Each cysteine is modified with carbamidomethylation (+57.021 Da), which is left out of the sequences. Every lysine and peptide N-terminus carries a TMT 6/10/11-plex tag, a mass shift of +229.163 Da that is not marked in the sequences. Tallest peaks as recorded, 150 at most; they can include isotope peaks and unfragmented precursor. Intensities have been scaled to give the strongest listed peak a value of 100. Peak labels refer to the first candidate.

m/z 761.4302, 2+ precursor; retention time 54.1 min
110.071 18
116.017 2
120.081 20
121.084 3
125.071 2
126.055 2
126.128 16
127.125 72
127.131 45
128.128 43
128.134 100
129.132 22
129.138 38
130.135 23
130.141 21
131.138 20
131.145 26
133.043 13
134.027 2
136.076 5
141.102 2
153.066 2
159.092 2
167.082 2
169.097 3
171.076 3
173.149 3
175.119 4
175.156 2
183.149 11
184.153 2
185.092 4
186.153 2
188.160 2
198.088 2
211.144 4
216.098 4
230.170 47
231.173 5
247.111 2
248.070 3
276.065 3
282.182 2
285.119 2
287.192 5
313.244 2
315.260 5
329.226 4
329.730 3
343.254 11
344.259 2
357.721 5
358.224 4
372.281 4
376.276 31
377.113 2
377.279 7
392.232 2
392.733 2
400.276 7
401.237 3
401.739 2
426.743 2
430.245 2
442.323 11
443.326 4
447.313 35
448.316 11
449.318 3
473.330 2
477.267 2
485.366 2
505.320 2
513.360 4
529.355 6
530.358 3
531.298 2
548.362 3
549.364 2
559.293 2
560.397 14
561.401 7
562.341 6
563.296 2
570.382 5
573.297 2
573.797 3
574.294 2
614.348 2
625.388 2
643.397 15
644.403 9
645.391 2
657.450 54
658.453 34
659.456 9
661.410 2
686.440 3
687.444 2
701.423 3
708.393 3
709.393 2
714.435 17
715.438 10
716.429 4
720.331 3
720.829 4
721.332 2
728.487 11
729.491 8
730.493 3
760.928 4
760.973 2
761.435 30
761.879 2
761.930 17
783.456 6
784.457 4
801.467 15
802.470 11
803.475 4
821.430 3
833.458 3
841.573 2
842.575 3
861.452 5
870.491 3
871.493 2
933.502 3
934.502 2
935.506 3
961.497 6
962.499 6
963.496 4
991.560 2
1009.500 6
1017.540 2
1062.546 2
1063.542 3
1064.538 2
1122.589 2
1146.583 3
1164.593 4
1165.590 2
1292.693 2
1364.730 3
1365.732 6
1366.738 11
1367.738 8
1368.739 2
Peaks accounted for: y1 at 376.276 | y2 at 505.320 | y3 at 562.341 | y4 at 661.410 | y5 at 821.430 | y7 at 1009.500 | y8 at 1122.589 | b1 at 287.192 | b2 at 400.276 | b3 at 513.360 | b4 at 570.382 | b5 at 701.423 | b6 at 861.452 | b8 at 1017.540 | b9 at 1146.583 | y4-H2O at 643.397 | a2 at 372.281 | a3 at 485.366 | a6 at 833.458 | p++ at 761.435 | C(cam) immonium at 133.043 | whole tag at 230.170 | reporter at 126.128 | reporter at 127.125 | reporter at 127.131 | reporter at 128.128 | reporter at 128.134 | reporter at 129.132 | reporter at 129.138 | reporter at 130.135 | reporter at 130.141 | reporter at 131.138 | reporter at 131.145 | whole tag isotope at 231.173 | y1 isotope at 377.279 | y4-H2O isotope at 644.403 | p++ isotope at 761.930
Possible peptides:
1) GLLGMCVGEK (confident, 99%)
Modifications: only the fixed ones | Monoisotopic mass: 1520.8461 Da | Precursor error: -0.1 ppm | Share of listed intensity explained: 53% | Protein match: Peptidyl-prolyl cis-trans isomerase FKBP9 (Fkbp9, Q9Z247) | Protein's organism: Mus musculus

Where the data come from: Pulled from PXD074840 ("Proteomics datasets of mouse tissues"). Species: Mus musculus. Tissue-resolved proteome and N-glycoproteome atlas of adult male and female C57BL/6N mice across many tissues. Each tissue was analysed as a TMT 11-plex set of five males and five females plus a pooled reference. Experimental condition: strain: C57BL/6N; sex: male and female mixed in TMT set. Proteins were digested with trypsin. The spectra come from Orbitrap Exploris 240, and fragmentation was by HCD.